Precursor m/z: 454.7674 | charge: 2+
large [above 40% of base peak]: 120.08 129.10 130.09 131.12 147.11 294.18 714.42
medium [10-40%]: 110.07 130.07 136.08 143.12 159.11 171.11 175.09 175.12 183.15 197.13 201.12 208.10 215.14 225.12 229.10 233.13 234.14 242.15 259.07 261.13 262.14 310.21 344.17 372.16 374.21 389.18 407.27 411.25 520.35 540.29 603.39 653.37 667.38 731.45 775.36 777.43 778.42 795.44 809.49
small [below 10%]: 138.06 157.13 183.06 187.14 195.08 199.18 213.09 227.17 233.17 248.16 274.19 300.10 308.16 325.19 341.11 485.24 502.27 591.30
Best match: LQM[Oxidation]LLFK (confident)
Chemical formula: C43H73N9O10S | Theoretical neutral mass: 907.5201 Da | Matched intensity: 49% | Cleavages seen: 6 of 6 | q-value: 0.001 | Order not shown by the fragments: none
Interpreted peaks: 120.08 immonium F, 129.10 y1-H2O+, 130.09 y1-NH3+, 147.11 y1+, 225.12 b2-NH3+, 242.15 b2+, 294.18 y2+, 325.19 b3-CH4SO+, 372.16 b3-NH3+, 374.21 M[Oxidation]LL internal, 407.27 y3+, 485.24 b4-NH3+, 502.27 b4+, 520.35 y4+, 603.39 y5-CH4SO+, 667.38 y5+, 731.45 y6-CH4SO+, 778.42 y6-NH3+, 795.44 y6+

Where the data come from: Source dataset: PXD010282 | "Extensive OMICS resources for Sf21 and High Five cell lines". The study covers Spodoptera frugiperda and Trichoplusia ni. Conditions of this sample: strain: Sf21; material: cells; extract: tryptic peptides, high pH reversed-phase prefractionated; method: MaxQuant Andromeda peak list, HCD FTMS. Proteolytic enzyme: trypsin. The peak lists were processed by MaxQuant, which moves fragments of known charge to their 1+ m/z.